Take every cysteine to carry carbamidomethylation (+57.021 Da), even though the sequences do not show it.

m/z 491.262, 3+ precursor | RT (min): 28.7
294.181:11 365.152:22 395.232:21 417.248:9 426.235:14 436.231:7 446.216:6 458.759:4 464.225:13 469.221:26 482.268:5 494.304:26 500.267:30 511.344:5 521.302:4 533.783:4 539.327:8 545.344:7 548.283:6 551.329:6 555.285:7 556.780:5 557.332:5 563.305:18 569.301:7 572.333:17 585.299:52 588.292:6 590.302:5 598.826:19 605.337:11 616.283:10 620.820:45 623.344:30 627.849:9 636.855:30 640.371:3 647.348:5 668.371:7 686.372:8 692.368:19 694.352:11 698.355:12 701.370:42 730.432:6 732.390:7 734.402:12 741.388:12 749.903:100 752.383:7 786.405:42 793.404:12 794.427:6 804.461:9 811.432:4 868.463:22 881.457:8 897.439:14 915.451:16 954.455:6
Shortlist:
1. EKSVLEYEVTFK (very high, 99%)
Mods: none; Cleavages seen: 6 of 11; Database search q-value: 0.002
Identified fragments: y2 at 294.18 | y3 at 395.23 | b4-18 at 426.24 | y4 at 494.30 | b5-18 at 539.33 | b5 at 557.33 | y10-18^2+ at 598.83 | y5-18 at 605.34 | y5 at 623.34 | b6-18 at 668.37 | b6 at 686.37 | y6 at 786.41 | y7-18 at 897.44 | y7 at 915.45

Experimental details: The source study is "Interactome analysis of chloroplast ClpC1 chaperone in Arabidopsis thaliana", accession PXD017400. The material is from Arabidopsis thaliana. Conditions of this sample: material: rosette leaf, StrepTactin affinity eluate. The sample was digested using trypsin. The mass spectrometer was Q Exactive.